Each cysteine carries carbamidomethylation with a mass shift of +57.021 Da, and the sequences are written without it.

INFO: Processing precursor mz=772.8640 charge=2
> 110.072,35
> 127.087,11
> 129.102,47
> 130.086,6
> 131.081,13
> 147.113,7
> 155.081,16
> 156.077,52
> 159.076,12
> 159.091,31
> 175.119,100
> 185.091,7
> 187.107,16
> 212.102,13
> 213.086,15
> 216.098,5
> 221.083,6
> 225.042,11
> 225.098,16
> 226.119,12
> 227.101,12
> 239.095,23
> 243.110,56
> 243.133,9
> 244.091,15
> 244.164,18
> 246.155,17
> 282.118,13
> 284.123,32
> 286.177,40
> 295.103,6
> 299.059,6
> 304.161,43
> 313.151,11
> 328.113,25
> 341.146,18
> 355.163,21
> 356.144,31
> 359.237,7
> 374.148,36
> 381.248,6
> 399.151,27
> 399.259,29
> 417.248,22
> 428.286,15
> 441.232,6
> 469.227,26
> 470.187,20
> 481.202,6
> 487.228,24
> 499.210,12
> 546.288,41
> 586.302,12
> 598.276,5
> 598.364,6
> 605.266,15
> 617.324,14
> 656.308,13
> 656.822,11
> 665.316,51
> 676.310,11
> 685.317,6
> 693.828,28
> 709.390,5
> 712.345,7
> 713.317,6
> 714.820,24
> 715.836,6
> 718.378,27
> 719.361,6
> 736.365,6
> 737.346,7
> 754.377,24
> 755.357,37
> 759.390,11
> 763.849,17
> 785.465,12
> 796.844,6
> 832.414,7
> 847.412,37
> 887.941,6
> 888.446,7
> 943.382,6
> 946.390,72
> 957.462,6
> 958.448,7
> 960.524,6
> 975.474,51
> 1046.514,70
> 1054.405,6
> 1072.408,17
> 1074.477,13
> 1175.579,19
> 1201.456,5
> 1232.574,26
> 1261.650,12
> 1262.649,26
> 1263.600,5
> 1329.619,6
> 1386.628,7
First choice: SAGPGEAQETEELAR
Confidence: 99%
Mods: none; Formula: C62H101N19O27; Calculated monoisotopic mass: 1543.7114 Da; Precursor mass error: +1.3 ppm; Bonds covered: 11 of 14; Protein match: Cadherin EGF LAG seven-pass G-type receptor 2 (Celsr2, Q9R0M0); Order taken from the database: S1-A2, G5-E6
Assignments:
175.12  y1
1046.51  y9
665.32  y12^2
975.47  y8
847.41  y7
284.12  int. PGE
693.83  y13^2
718.38  y6
1232.57  y11
355.16  int. PGEA
341.15  int. GPGE
246.16  y2
763.85  precursor-H2O^2
617.32  y5
212.10  int. GPG
131.08  a2
656.31  y12-H2O^2
159.08  b2
226.12  int. AGP
499.21  b6
313.15  b4
359.24  y3
958.45  y8-NH3
957.46  y8-H2O
1329.62  y12
685.32  y13-NH3^2
481.20  b6-H2O
216.10  b3
Looks chimeric with: DPDAAKPEDWDER (2+, m/z 772.34): b2 213.09, y2 304.16, b3 328.11, b4 399.15, b5 470.19, y4 605.27, y7 946.39, y8 1074.48

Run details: The specimen is from Mus musculus. Sample conditions: material: whole brain; genotype: wild type (Grb2 fl/fl control). Protein digestion was performed with trypsin. Mass spectrometer: Q Exactive Plus. Fragmentation method: HCD.